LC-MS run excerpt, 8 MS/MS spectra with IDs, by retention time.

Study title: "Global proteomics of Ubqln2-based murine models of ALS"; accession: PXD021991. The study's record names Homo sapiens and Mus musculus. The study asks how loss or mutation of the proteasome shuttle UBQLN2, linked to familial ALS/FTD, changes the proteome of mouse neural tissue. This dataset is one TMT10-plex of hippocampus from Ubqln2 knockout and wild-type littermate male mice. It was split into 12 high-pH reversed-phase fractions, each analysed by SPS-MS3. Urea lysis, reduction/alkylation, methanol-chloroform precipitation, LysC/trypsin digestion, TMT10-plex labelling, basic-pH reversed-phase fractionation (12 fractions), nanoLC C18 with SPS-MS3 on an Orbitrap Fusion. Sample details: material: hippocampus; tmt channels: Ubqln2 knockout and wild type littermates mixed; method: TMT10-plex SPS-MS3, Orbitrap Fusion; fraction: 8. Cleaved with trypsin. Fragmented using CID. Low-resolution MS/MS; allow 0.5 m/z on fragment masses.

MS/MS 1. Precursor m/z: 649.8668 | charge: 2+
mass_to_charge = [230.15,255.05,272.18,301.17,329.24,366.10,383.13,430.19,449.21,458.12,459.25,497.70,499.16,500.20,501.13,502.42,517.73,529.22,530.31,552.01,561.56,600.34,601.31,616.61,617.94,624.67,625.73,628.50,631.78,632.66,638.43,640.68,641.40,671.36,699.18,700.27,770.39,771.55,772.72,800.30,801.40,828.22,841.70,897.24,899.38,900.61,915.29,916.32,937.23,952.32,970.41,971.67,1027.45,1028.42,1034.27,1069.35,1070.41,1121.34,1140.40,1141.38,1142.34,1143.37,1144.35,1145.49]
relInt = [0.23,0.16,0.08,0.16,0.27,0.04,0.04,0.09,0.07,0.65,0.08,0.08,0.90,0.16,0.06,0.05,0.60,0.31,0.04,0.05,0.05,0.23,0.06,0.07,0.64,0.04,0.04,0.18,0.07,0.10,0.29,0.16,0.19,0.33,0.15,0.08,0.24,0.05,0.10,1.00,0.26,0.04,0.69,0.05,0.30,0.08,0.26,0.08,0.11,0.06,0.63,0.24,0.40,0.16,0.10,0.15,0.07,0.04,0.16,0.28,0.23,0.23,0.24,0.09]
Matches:
1) (tmt)-VEAAAEVQPR | very strong, 99%
Precursor mass error: -0.2 ppm
Backbone bonds with an ion: 8 of 9
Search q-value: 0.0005
Species: Mus musculus
Matched peaks: y2 at 272.18 | y4 at 499.16 | y5 at 628.50 | y6 at 699.18 | y7 at 770.39 | y8 at 841.70 | y9 at 970.41 | b1 at 329.24 | b2 at 458.12 | b3 at 529.22 | b4 at 600.34 | b5 at 671.36 | b6 at 800.30 | b7 at 899.38 | b8 at 1027.45 | y2-NH3 at 255.05 | y3-NH3 at 383.13 | y9-H2O at 952.32 | a1 at 301.17 | a2 at 430.19 | prec-H2O++ at 640.68 | b2 13C at 459.25 | y4 13C at 500.20 | b3 13C at 530.31 | b4 13C at 601.31 | y6 13C at 700.27 | y7 13C at 771.55 | b6 13C at 801.40 | b8 13C at 1028.42

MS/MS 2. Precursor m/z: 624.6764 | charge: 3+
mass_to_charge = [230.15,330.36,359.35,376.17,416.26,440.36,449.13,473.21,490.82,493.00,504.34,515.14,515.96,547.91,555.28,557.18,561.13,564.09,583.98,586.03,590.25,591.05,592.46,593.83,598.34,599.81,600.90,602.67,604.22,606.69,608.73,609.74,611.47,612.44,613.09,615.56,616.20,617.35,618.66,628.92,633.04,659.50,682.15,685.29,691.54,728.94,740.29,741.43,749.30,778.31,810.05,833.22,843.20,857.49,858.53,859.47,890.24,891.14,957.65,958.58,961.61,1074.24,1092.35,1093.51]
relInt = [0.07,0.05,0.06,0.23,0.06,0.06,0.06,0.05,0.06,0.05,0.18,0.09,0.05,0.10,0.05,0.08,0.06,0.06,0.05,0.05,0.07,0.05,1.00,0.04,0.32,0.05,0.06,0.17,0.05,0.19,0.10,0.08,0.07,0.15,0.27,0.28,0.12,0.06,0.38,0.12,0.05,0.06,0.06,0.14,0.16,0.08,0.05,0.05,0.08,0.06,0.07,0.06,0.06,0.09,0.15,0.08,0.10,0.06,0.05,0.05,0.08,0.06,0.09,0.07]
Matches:
1) (tmt)-EELQLDHSTVDK(tmt) | very strong, 99%
Precursor mass error: +1.7 ppm
Backbone bonds with an ion: 3 of 11
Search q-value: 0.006
Matched peaks: y1 at 376.17 | y3 at 590.25 | y5 at 778.31 | b7++ at 547.91 | y2-H2O at 473.21 | b10++ or y4 at 691.54 | prec-H2O+++ at 618.66

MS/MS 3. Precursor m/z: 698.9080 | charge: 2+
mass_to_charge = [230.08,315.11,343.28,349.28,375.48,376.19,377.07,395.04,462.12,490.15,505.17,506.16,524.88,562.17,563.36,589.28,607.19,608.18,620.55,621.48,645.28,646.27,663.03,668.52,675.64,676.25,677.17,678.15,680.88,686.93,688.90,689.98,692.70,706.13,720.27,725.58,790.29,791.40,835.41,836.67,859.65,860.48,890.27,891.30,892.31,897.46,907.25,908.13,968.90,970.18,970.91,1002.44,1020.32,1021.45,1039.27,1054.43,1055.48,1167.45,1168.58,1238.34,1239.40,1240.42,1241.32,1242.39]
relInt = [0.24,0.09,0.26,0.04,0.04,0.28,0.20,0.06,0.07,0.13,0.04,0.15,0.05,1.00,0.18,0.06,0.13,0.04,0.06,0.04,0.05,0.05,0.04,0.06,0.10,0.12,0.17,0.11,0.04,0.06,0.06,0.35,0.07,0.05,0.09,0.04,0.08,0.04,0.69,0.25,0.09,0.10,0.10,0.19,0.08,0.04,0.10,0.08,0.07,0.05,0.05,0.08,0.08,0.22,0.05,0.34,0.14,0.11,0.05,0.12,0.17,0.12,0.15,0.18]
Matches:
1) (tmt)-IYTIDGEK(tmt) | very strong, 99%
Precursor mass error: -0.1 ppm
Backbone bonds with an ion: 7 of 7
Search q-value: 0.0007
Matched peaks: y1 at 376.19 | y2 at 505.17 | y3 at 562.17 | y4 at 677.17 | y5 at 790.29 | y6 at 891.30 | y7 at 1054.43 | b1 at 343.28 | b2 at 506.16 | b3 at 607.19 | b4 at 720.27 | b5 at 835.41 | b7 at 1021.45 | b3-H2O at 589.28 | a1 at 315.11 | prec-H2O++ at 689.98 | y3 13C at 563.36 | b3 13C at 608.18 | y5 13C at 791.40 | y7 13C at 1055.48

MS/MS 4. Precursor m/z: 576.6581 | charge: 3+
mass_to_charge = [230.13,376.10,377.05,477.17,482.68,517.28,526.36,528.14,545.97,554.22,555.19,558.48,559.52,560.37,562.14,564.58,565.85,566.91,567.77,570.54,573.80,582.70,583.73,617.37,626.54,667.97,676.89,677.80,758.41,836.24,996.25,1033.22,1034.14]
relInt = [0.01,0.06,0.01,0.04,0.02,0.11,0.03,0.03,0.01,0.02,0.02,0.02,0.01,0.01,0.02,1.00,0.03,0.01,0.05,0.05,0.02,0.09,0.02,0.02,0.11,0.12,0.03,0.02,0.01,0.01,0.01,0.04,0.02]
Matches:
1) (tmt)-YQDSLQSISTK(tmt) | very strong, 99%
Precursor mass error: +1.0 ppm
Backbone bonds with an ion: 5 of 10
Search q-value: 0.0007
Matched peaks: y1 at 376.10 | y2 at 477.17 | y3 at 564.58 | b6++ at 482.68 | b7++ at 526.36 | b8++ at 582.70 | b9++ at 626.54 | b10++ at 676.89 | b7-H2O++ at 517.28 | b9-H2O++ at 617.37 | b10-H2O++ at 667.97 | y1 13C at 377.05

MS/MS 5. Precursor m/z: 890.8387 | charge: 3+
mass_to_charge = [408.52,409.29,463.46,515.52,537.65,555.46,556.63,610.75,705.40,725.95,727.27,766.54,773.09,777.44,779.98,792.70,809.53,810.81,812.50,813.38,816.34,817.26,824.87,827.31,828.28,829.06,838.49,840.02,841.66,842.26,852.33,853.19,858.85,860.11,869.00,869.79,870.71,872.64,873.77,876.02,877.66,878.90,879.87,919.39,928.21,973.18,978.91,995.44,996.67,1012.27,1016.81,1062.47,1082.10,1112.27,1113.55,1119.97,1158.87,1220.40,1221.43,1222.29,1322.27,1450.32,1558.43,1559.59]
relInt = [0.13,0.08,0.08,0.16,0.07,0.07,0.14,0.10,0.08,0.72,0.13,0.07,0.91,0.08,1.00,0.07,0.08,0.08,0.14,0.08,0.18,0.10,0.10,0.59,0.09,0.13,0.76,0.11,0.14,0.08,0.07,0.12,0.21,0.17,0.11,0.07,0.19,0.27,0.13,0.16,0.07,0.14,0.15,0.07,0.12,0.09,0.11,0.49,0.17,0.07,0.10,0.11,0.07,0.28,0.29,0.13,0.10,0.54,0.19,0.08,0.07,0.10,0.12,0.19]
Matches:
1) (tmt)-TALPTGPQPQPQLPAQPQSQK(tmt) | strong, 90%
Precursor mass error: +1.4 ppm
Backbone bonds with an ion: 4 of 20
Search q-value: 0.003
Species: Mus musculus
Matched peaks: y5 at 816.34 | y8 at 1112.27 | y8++ at 556.63 | y11++ at 725.95 | y13++ at 838.49 | b8 at 995.44 | b10 at 1220.40 | b10++ at 610.75 | b13++ at 779.98 | b16++ at 928.21 | y5 13C at 817.26 | b10 13C at 1221.43

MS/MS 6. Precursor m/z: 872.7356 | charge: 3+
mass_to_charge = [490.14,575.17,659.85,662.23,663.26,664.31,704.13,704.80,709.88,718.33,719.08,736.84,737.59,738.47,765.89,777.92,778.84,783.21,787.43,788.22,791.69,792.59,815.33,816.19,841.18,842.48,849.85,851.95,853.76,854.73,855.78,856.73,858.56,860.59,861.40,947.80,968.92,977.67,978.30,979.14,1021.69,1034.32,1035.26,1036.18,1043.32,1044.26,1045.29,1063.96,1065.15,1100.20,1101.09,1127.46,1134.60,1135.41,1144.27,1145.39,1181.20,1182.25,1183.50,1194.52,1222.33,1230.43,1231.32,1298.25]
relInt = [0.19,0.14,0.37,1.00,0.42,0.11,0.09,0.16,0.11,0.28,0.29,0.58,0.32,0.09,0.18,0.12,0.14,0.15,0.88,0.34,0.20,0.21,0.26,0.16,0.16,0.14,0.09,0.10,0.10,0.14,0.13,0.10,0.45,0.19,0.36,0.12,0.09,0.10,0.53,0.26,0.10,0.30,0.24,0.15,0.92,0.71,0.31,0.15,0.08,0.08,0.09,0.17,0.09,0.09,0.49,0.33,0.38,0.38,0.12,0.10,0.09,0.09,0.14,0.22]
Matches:
1) (tmt)-MEPVELDTPGHFC(cam)PDSPESSR | very strong, 99%
Precursor mass error: +0.6 ppm
Backbone bonds with an ion: 10 of 20
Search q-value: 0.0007
Species: Mus musculus
Matched peaks: y5 at 575.17 | y6 at 662.23 | y9 at 1034.32 | y10 at 1181.20 | y11++ at 659.85 | y13++ at 736.84 | y14++ at 787.43 | y19++ at 1063.96 | b2 at 490.14 | b5 at 815.33 | b7 at 1043.32 | b8 at 1144.27 | b11++ at 718.33 | b12++ at 791.69 | b15++ at 978.30 | b18++ at 1134.60 | b15-H2O++ at 968.92 | y6 13C at 663.26 | b5 13C at 816.19 | y9 13C at 1035.26 | b7 13C at 1044.26 | b8 13C at 1145.39

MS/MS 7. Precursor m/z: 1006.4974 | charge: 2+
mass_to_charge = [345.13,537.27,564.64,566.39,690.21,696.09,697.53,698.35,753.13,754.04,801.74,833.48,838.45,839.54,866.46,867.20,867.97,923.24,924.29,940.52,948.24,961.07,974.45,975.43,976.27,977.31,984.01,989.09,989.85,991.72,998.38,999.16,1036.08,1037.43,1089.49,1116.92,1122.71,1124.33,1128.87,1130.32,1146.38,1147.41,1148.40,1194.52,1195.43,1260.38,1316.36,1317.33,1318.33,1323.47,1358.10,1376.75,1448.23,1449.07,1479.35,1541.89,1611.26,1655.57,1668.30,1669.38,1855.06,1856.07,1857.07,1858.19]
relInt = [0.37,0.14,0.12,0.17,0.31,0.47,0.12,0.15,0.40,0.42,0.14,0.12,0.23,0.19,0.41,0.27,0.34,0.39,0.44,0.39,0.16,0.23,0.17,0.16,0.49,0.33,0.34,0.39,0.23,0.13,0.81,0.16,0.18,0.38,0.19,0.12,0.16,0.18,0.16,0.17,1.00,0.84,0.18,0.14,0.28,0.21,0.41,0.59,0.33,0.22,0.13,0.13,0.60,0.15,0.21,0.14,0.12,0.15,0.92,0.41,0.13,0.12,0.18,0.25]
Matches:
1) (tmt)-DGYMGIGLSAQGVNMNR | very strong, 99%
Precursor mass error: -0.8 ppm
Backbone bonds with an ion: 8 of 16
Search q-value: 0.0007
Matched peaks: y6 at 690.21 | y9 at 976.27 | y10 at 1089.49 | y11 at 1146.38 | y13 at 1316.36 | b1 at 345.13 | b4 at 696.09 | b5 at 753.13 | b7 at 923.24 | b10 at 1194.52 | y11-H2O++ at 564.64 | prec-NH3++ at 998.38 | y9 13C at 977.31 | y11 13C at 1147.41

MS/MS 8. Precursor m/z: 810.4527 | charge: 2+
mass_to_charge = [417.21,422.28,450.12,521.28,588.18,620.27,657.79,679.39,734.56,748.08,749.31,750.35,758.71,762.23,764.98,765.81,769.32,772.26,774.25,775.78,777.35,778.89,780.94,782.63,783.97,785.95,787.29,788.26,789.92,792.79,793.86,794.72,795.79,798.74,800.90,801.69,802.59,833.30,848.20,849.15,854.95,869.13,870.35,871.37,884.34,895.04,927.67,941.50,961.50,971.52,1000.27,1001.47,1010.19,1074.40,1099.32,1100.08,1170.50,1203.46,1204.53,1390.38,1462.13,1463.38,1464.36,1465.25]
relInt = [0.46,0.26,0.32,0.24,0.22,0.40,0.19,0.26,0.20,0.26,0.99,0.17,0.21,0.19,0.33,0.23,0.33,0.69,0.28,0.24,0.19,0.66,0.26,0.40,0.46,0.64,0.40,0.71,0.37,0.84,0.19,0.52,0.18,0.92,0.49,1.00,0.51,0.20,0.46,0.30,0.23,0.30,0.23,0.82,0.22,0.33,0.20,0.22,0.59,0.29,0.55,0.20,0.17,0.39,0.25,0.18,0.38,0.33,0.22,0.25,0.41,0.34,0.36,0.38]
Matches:
1) (tmt)-GYAVEVLLEQNR | very strong, 99%
Precursor mass error: +1.7 ppm
Backbone bonds with an ion: 8 of 11
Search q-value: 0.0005
Matched peaks: y3 at 417.21 | y6 at 772.26 | y7 at 871.37 | y8 at 1000.27 | y9 at 1099.32 | y10 at 1170.50 | b2 at 450.12 | b3 at 521.28 | b4 at 620.27 | b5 at 749.31 | b6 at 848.20 | b7 at 961.50 | b8 at 1074.40 | b9 at 1203.46 | a2 at 422.28 | prec-H2O++ at 801.69 | b5 13C at 750.35 | b6 13C at 849.15 | y8 13C at 1001.47 | b9 13C at 1204.53